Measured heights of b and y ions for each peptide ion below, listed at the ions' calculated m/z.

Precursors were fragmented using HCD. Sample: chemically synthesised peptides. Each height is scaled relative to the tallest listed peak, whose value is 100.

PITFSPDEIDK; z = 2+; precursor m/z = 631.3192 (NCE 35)
211.1441 100 = b(2)
716.3461 65 = y(6)
1051.4943 64 = y(9)
147.1128 50 = y(1)
803.3781 41 = y(7)
312.1918 39 = b(3)
262.1397 26 = y(2)
504.2664 24 = y(4)
950.4465 21 = y(8)
375.2238 19 = y(3)
1164.5782 15 = y(10)
546.2922 6 = b(5)
459.2602 5 = b(4)
526.2507 3 = y(9)(2+)

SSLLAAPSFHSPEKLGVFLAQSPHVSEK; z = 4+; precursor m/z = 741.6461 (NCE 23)
855.1150 100 = y(24)(3+)
807.7569 87 = y(22)(3+)
831.4359 62 = y(23)(3+)
288.1554 50 = b(3)
892.8096 47 = y(25)(3+)
401.2395 26 = b(4)
930.5043 17 = y(26)(3+)
472.2766 16 = b(5)
696.3675 14 = y(6)
175.0713 13 = b(2)
783.3995 13 = y(7)
911.4581 12 = y(8)
543.3137 11 = b(6)
982.4952 9 = y(9)
363.1874 9 = y(3)
756.4145 9 = y(14)(2+)
697.3725 9 = y(19)(3+)
727.3985 8 = b(8)
699.8724 5 = y(13)(2+)
147.1128 5 = y(1)
934.9989 5 = b(18)(2+)
1095.5793 3 = y(10)
1242.6477 3 = y(11)
462.2558 3 = y(4)
671.3617 3 = y(12)(2+)
456.2327 3 = y(8)(2+)
590.3246 3 = y(16)(3+)
726.8777 3 = b(14)(2+)
547.3104 2 = y(15)(3+)
621.8275 2 = y(11)(2+)
491.7513 2 = y(9)(2+)

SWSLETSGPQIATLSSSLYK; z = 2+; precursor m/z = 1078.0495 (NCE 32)
969.5251 100 = y(9)
1364.7421 88 = y(13)
274.1186 75 = b(2)
1307.7206 75 = y(12)
684.3563 72 = y(6)
1451.7740 69 = y(14)
1552.8217 62 = y(15)
361.1506 56 = b(3)
898.4880 55 = y(8)
797.4404 36 = y(7)
310.1761 35 = y(2)
1082.6093 32 = y(10)
597.3243 29 = y(5)
1681.8643 24 = y(16)
510.2922 17 = y(4)
603.2773 13 = b(5)
147.1128 12 = y(1)
423.2602 10 = y(3)
474.2347 10 = b(4)
654.3639 8 = y(12)(2+)
704.3250 6 = b(6)
1794.9484 5 = y(17)
848.3785 4 = b(8)
1210.6677 4 = y(11)
1073.4899 3 = b(10)
791.3570 3 = b(7)

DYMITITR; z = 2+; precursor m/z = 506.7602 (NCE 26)
734.4229 100 = y(6)
490.2984 98 = y(4)
603.3824 96 = y(5)
279.0975 79 = b(2)
410.1380 39 = b(3)
389.2507 13 = y(3)
367.7151 10 = y(6)(2+)
276.1666 6 = y(2)
523.2221 5 = b(4)
175.1190 3 = y(1)
624.2698 2 = b(5)
302.1949 2 = y(5)(2+)
449.2468 1 = y(7)(2+)

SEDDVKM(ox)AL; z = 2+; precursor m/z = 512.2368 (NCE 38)
217.0819 100 = b(2)
478.2694 38 = y(4)
132.1019 31 = y(1)
350.1744 24 = y(3)
447.1358 23 = b(4)
332.1089 15 = b(3)
203.1390 12 = y(2)
577.3378 12 = y(5)
546.2042 10 = b(5)
807.3917 8 = y(7)
692.3647 4 = y(6)
821.3345 4 = b(7)
674.2991 2 = b(6)
892.3717 2 = b(8)
337.6532 1 = b(6)(2+)

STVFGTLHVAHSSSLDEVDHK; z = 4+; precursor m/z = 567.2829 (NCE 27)
660.3254 100 = y(18)(3+)
693.3482 58 = y(19)(3+)
611.3026 42 = y(17)(3+)
189.0870 34 = b(2)
284.1717 23 = y(2)
916.4503 20 = y(17)(2+)
742.3366 12 = y(6)
780.8737 11 = y(14)(2+)
627.2914 9 = y(11)(2+)
627.3097 9 = y(5)
558.7620 8 = y(10)(2+)
712.3442 8 = y(13)(2+)
989.9845 7 = y(18)(2+)
662.8101 6 = y(12)(2+)
942.4527 6 = y(8)
837.4157 6 = y(15)(2+)
498.2671 5 = y(4)
1029.4847 5 = y(9)
288.1554 5 = b(3)
592.2955 5 = y(16)(3+)
1116.5167 4 = y(10)
399.1987 4 = y(3)
147.1128 3 = y(1)
855.4207 3 = y(7)
520.9182 3 = y(14)(3+)
727.0308 3 = y(20)(3+)
887.9396 3 = y(16)(2+)
558.6129 2 = y(15)(3+)
515.2460 2 = y(9)(2+)
619.3198 2 = b(12)(2+)
428.2140 2 = y(7)(2+)
371.6719 2 = y(6)(2+)
435.2238 2 = b(4)
820.4073 1 = b(16)(2+)
471.7300 1 = y(8)(2+)
593.2930 1 = b(6)
413.2156 1 = b(12)(3+)
1324.6128 1 = y(12)
314.1585 1 = y(5)(2+)
884.9286 1 = b(17)(2+)
475.2319 1 = y(13)(3+)
707.3396 1 = b(20)(3+)
575.8038 1 = b(11)(2+)
1253.5757 1 = y(11)
706.3519 1 = b(14)(2+)
249.6372 1 = y(4)(2+)
934.4629 1 = b(18)(2+)

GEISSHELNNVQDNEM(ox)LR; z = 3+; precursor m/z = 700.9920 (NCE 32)
921.4095 100 = y(7)
793.3509 71 = y(6)
1081.4908 51 = b(10)
187.0713 34 = b(2)
678.3239 34 = y(5)
967.4479 33 = b(9)
740.3210 28 = b(7)
853.4050 25 = b(8)
541.2491 23 = b(10)(2+)
175.1190 20 = y(1)
435.2384 13 = y(3)
288.2030 13 = y(2)
564.2810 12 = y(4)
1180.5593 11 = b(11)
611.2784 10 = b(6)
590.7833 10 = b(11)(2+)
1020.4778 9 = y(8)
300.1554 8 = b(3)
712.3260 8 = b(13)(2+)
461.2084 8 = y(7)(2+)
484.2276 6 = b(9)(2+)
387.1874 3 = b(4)
510.7426 3 = y(8)(2+)
1022.4736 3 = y(17)(2+)
1134.5208 2 = y(9)
901.4103 2 = y(15)(2+)
814.3783 2 = y(13)(2+)
957.9523 2 = y(16)(2+)
427.2061 1 = b(8)(2+)
1248.5637 1 = y(10)
339.6656 1 = y(5)(2+)
1361.6478 1 = y(11)
745.8488 1 = y(12)(2+)

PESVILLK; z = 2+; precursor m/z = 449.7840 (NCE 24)
672.4655 100 = y(6)
801.5081 62 = y(7)
227.1026 53 = b(2)
147.1128 36 = y(1)
639.3712 25 = b(6)
260.1969 24 = y(2)
526.2871 13 = b(5)
373.2809 11 = y(3)
314.1347 8 = b(3)
486.3650 7 = y(4)
752.4553 5 = b(7)
585.4334 4 = y(5)

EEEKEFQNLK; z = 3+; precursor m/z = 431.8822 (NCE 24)
502.2984 100 = y(4)
374.2398 97 = y(3)
453.7558 95 = y(7)(2+)
518.2771 83 = y(8)(2+)
649.3668 45 = y(5)
147.1128 38 = y(1)
778.4094 31 = y(6)
260.1969 24 = y(2)
325.1870 17 = y(5)(2+)
582.7984 16 = y(9)(2+)
792.3410 6 = b(6)
251.6528 6 = y(4)(2+)
259.0925 3 = b(2)
187.6235 1 = y(3)(2+)